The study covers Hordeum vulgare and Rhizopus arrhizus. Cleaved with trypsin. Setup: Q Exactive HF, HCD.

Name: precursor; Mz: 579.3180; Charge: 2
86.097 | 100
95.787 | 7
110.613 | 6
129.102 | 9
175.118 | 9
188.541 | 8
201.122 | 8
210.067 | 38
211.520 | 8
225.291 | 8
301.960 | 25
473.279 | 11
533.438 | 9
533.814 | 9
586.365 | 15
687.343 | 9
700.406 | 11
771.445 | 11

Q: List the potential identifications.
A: EKEANLVAQR
Posterior probability: 99%

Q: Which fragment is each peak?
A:
- 86.097: Imm-L/I
- 175.118: y1
- 473.279: y4
- 586.365: y5
- 700.406: y6
- 771.445: y7